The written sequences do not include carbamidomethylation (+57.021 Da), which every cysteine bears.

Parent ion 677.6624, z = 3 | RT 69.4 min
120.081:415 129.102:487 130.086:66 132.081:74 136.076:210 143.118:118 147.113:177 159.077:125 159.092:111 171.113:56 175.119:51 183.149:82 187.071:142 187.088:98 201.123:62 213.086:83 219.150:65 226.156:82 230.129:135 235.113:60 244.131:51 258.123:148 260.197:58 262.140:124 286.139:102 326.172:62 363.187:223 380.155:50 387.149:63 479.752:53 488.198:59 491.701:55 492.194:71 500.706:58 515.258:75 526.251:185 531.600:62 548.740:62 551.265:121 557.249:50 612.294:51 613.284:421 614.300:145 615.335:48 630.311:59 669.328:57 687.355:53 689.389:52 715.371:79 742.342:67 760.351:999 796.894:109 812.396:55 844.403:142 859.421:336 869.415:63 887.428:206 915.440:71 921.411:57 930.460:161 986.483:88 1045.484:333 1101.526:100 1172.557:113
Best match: AWKEVTN(+0.98)GVDAVFSYTDK 98%
Mass error: +1.0 ppm
Bonds covered: 13 of 17
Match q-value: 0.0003
Order not shown by the fragments: A1-W2, K3-E4, V5-T6, N7-G8
Assignments: 120.081 (immonium F), 129.102 (y1-H2O), 130.086 (y1-NH3), 136.076 (immonium Y), 143.118 (int. AV-CO), 147.113 (y1), 159.077 (int. DA-CO), 159.092 (immonium W), 171.113 (int. AV), 187.071 (int. DA), 201.123 (int. VT), 230.129 (a2), 244.131 (y2-H2O), 258.123 (b2), 262.140 (y2), 286.139 (int. VDA), 363.187 (y3), 387.149 (int. N(+0.98)GVD), 515.258 (b4), 526.251 (y4), 551.265 (b10++), 613.284 (y5), 715.371 (b6), 742.342 (y6-H2O), 760.351 (y6), 812.396 (b7-H2O), 859.421 (y7), 869.415 (b8-H2O), 887.428 (b8), 930.460 (y8), 1045.484 (y9), 1101.526 (b10), 1172.557 (b11)

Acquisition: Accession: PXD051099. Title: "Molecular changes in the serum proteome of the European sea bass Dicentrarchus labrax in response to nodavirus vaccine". Biological source: Dicentrarchus labrax. Enzymatic digestion was performed using trypsin. Instrument = Orbitrap Exploris 480.